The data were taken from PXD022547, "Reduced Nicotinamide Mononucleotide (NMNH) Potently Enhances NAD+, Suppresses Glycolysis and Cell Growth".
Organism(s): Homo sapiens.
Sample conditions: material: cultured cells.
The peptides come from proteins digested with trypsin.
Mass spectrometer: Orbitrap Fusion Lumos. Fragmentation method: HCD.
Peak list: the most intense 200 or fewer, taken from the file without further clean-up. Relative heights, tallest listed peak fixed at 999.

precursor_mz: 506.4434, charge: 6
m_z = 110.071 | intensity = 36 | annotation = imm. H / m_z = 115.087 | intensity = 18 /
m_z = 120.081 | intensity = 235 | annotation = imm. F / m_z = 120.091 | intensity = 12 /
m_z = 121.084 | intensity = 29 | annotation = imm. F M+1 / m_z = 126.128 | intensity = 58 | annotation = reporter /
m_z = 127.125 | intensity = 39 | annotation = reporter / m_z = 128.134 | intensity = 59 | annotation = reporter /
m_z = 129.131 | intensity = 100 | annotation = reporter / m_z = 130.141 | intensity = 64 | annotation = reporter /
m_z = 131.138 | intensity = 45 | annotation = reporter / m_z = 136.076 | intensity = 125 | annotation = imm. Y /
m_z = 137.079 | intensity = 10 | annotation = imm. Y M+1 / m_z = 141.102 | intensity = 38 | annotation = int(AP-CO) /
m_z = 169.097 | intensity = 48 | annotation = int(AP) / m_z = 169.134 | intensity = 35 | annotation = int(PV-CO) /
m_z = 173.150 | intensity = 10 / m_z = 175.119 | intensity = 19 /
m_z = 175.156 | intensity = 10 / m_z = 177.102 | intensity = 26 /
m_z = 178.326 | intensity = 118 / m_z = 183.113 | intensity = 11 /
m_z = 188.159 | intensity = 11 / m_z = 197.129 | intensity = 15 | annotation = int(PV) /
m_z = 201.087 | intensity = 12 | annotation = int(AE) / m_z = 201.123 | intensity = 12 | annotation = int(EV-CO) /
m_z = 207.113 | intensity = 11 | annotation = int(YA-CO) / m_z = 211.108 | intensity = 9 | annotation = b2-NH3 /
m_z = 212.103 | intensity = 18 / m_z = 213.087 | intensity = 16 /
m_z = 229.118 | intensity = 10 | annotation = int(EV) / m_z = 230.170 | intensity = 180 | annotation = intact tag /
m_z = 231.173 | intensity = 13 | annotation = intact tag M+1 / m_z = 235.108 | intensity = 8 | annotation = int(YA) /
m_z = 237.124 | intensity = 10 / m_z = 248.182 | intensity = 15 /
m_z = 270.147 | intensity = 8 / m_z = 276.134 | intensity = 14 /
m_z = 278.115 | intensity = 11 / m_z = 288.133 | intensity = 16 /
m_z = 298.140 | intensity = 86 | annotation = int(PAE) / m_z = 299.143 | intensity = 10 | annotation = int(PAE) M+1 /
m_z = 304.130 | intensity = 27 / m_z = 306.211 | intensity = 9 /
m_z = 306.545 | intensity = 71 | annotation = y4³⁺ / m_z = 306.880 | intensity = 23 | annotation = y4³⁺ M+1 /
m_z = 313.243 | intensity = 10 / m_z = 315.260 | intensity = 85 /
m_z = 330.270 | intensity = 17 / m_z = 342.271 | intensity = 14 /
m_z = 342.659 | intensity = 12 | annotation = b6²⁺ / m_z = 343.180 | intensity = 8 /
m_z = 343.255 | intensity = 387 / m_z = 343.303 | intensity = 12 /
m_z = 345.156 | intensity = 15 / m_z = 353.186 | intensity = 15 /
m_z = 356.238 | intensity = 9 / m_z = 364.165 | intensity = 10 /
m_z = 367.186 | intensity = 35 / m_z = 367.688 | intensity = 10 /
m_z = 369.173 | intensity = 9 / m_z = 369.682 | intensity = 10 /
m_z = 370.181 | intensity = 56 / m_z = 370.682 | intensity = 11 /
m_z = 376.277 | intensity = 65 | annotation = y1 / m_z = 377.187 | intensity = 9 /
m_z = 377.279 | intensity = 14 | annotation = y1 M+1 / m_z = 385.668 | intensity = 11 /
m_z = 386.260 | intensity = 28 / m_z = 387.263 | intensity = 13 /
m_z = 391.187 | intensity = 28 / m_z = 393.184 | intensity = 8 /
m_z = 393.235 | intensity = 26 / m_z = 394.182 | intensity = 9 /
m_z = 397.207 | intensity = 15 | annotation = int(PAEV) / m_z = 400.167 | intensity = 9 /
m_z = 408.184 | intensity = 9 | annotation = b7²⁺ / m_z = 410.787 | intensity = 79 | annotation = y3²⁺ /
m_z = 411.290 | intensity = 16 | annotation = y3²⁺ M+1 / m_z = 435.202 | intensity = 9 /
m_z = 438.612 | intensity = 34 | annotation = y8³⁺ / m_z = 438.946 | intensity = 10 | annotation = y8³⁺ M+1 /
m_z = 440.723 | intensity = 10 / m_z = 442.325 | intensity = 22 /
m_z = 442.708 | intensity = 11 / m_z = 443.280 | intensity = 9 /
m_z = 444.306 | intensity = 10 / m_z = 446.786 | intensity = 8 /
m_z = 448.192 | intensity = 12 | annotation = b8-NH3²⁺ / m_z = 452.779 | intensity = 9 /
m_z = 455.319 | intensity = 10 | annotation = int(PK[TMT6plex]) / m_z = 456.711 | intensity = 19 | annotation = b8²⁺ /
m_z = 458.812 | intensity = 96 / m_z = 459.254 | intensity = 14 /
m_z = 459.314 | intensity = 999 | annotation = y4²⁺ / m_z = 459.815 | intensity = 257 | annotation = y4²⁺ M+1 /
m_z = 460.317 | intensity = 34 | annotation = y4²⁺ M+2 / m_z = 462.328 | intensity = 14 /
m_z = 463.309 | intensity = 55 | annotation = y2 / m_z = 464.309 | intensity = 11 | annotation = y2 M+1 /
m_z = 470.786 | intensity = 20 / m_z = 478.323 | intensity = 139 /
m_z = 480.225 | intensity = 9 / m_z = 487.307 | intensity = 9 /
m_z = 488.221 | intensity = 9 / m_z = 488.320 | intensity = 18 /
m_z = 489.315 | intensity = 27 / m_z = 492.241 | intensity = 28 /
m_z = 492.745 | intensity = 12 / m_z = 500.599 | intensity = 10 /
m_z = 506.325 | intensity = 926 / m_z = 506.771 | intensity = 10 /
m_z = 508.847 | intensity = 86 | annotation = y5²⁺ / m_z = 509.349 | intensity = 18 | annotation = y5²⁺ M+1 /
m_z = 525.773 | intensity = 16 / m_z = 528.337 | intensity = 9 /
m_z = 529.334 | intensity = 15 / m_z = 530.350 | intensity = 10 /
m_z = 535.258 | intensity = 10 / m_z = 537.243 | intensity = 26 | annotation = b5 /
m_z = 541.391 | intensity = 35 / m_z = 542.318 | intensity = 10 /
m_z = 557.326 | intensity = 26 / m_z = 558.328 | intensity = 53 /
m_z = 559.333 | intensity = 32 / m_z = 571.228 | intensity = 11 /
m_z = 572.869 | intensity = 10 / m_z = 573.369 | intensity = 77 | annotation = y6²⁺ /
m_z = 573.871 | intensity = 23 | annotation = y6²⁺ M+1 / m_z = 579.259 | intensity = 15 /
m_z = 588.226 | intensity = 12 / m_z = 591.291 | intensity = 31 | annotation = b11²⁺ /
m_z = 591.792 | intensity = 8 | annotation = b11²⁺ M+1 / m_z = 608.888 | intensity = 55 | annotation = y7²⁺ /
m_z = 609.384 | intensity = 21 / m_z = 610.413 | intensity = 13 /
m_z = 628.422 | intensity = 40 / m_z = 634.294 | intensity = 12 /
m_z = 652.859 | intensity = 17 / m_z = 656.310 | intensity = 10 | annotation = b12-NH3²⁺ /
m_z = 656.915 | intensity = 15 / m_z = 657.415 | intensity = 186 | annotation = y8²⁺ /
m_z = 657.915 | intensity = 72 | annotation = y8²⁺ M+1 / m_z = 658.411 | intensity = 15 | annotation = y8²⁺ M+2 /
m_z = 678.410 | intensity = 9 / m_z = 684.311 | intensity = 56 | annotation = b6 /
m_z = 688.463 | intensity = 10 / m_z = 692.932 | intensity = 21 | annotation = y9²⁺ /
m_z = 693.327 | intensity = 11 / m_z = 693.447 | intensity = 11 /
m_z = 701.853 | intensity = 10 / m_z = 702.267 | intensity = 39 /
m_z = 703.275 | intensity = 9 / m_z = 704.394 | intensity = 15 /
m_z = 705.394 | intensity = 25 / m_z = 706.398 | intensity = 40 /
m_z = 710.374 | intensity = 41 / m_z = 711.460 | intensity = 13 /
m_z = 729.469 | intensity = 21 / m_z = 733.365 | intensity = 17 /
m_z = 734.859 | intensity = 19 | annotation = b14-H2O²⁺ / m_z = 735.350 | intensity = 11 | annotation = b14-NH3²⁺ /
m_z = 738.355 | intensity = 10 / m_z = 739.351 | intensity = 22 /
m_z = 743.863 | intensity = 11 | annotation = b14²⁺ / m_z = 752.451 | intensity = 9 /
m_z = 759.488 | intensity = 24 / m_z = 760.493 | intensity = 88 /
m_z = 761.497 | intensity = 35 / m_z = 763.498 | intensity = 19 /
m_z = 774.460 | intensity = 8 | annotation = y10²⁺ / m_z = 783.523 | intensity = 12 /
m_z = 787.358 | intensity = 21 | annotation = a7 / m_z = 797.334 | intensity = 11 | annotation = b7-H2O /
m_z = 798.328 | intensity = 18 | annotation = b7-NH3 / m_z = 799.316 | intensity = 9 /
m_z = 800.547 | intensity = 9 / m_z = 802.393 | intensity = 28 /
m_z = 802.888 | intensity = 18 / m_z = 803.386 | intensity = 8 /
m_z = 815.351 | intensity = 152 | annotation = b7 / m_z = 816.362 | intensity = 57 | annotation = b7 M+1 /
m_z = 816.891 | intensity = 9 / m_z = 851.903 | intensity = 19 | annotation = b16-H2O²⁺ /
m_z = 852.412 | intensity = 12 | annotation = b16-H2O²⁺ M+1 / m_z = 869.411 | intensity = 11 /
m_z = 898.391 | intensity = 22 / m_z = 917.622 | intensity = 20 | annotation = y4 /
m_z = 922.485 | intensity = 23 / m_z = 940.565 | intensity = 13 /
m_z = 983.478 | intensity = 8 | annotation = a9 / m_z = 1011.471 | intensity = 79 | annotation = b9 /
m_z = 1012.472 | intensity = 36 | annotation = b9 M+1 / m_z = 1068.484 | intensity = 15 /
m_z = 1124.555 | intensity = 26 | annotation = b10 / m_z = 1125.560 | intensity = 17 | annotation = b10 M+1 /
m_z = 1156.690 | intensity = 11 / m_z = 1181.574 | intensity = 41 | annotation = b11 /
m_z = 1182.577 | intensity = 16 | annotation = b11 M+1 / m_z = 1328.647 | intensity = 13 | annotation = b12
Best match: LNDGHFMPVLGFGTYAPAEVPK[TMT6plex]SK[TMT6plex] 0.99
Calculated mass: 3032.6199 Da
Mass error: -1.1 ppm
Intensity explained: 54%
Backbone bonds with an ion: 18 of 23
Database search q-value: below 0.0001
Measured neutral mass: 3032.617 Da
Order taken from the database: L1-H5, G13-T14